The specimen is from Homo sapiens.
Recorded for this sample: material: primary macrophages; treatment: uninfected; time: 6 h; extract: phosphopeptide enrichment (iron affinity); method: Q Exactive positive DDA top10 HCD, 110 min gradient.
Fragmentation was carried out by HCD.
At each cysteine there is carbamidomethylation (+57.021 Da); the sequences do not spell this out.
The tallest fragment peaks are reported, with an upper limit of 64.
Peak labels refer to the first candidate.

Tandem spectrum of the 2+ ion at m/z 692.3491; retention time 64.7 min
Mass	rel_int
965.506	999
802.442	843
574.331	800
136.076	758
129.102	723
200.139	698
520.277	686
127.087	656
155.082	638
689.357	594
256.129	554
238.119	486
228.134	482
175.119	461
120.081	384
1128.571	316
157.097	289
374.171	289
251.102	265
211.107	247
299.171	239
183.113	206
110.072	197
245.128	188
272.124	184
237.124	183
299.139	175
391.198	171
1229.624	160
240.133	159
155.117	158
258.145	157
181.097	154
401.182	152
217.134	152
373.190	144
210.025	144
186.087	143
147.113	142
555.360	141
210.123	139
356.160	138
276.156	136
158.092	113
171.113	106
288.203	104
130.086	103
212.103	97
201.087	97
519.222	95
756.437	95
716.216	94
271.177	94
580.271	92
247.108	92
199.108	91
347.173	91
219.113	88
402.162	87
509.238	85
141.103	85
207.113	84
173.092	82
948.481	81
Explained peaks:
y1 +R	175.119
y2 +L	288.203
y5 +TNA	574.331
y6 +D	689.357
y7 +I	802.442
y8 +Y	965.506
y9 +Y	1128.571
y10 +T	1229.624
b2 +GP	155.082
b3 +T	256.129
y1-NH3	158.092
y2-NH3	271.177
y8-NH3	948.481
b3-H2O	238.119
b4-H2O	401.182
a2	127.087
a3	228.134
PT-CO internal	171.113
PT-H2O internal	181.097
NA internal	186.087
PT internal	199.108
NAL internal	299.171
DTNA internal	402.162
imm. Y	136.076
Top hit: GPTYYIDTNALR (confidence 0.99)
Elemental formula: C62H94N16O20; Protein: Actin-like protein 6A (ACTL6A, O96019); Residues: 65-76; Organism: Homo sapiens; Order taken from the database: G1-P2, T8-A10